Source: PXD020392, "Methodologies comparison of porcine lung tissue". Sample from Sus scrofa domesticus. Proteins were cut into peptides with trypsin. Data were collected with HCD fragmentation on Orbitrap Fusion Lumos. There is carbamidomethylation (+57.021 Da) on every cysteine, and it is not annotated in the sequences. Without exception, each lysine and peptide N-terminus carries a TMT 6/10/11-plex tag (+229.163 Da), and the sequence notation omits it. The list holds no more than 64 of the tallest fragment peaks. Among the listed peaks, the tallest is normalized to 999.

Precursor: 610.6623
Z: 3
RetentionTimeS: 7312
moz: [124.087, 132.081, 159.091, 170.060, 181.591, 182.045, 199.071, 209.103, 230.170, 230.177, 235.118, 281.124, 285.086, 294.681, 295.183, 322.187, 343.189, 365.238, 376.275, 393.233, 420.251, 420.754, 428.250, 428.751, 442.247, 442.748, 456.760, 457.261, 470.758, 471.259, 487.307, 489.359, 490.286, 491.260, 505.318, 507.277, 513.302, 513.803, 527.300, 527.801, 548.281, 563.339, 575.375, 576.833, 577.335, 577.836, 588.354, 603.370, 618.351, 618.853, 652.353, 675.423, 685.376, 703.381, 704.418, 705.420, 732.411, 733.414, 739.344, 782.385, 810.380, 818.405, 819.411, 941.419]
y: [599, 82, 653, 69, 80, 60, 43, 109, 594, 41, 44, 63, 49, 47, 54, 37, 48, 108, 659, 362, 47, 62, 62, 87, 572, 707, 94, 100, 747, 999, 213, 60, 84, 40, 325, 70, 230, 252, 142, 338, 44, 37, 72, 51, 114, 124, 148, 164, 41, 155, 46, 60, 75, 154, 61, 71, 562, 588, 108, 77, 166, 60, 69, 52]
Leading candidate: DYSSGAMLTGELK (85%)
Elemental formula: C74[13C]8H134N16[15N]2O26S; Share of listed intensity explained: 15%; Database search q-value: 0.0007; Residues the ladder does not order: D1-S3, S4-G5, L8-T9, G10-E11
Fragment annotation:
mz,ion
376.275,y1+
489.359,y2+
675.423,y4+
618.351,y10++
739.344,b5+
810.380,b6+
941.419,b7+
782.385,a6+
230.170,tag ion